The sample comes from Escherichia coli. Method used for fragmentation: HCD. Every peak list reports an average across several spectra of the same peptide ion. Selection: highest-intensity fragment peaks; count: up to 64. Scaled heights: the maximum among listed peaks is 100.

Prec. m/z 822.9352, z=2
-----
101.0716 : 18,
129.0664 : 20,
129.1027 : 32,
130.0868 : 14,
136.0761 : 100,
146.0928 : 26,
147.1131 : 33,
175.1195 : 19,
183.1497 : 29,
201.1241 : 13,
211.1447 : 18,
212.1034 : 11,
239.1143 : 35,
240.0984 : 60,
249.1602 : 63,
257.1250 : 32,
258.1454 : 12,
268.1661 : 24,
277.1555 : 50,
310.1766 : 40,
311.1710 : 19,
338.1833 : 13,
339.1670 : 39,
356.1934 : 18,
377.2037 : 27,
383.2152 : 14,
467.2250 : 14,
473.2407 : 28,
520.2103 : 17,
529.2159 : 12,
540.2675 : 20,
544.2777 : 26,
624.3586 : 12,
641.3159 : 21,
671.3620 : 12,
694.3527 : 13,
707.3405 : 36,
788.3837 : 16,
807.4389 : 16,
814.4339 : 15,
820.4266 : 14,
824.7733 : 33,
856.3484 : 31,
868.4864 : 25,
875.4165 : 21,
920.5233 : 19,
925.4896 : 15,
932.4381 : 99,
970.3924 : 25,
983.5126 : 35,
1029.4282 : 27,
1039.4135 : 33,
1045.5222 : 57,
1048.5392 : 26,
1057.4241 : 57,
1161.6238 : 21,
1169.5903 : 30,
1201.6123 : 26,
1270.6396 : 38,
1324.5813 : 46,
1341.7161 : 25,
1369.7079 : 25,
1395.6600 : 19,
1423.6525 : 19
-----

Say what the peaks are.
- 136.0761: Y immonium
- 240.0984: b2-NH3
- 310.1766: y2
- 339.1670: b3-NH3
- 707.3405: y5
- 239.1143: b2-H2O
- 147.1131: y1
- 257.1250: b2
- 129.1027: y1-H2O
- 473.2407: y3
- 1048.5392: y8
- 544.2777: y4
- 1161.6238: y9
- 920.5233: b8-H2O
- 101.0716: a1
- 356.1934: b3
- 807.4389: b7-H2O
- 130.0868: y1-NH3
- 820.4266: y6
- 467.2250: b4-NH3
- 338.1833: b3-H2O
- 694.3527: b6-H2O

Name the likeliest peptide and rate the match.
QQVQLDLIYAYYK, probability 99%